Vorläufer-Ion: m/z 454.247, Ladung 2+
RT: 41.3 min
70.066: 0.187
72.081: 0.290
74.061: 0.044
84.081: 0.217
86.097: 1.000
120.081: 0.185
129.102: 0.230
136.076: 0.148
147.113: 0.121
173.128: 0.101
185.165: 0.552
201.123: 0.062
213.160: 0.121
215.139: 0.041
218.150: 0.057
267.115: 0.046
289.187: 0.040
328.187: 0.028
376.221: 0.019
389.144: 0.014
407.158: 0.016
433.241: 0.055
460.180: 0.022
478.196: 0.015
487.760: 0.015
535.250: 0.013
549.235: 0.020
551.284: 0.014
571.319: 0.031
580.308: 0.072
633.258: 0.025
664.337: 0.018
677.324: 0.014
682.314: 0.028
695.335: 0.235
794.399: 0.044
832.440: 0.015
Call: LVDFGSAAK (very strong, 99%)
Mods: none
Share of listed intensity explained: 81%
Bonds covered: 8 of 8
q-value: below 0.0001
Protein match: Citron Rho-interacting kinase (Cit, P49025)
Protein positions: 237-245
Organism: Mus musculus
Observed mass: 906.479 Da
Peak identities: y1 +K 147.113; y2 +A 218.150; y3 +A 289.187; y4 +S 376.221; y5 +G 433.241; y6 +F 580.308; y7 +D 695.335; y8 +V 794.399; b2 +LV 213.160; b3 +D 328.187; y1-H2O 129.102; y2-NH3 201.123; y7-H2O 677.324; a2 185.165; int. DFGS 407.158; imm. V 72.081; imm. K-NH3 84.081; imm. L/I 86.097; imm. F 120.081

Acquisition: The sample derives from Mus musculus. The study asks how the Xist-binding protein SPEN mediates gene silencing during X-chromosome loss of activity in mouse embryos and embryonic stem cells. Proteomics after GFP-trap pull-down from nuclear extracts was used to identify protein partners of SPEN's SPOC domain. The sample: material: nuclear extract; extract: GFP-trap immunoprecipitate. Cleavage enzyme: trypsin. The instrument was Q Exactive HF-X, and the fragmentation method was HCD.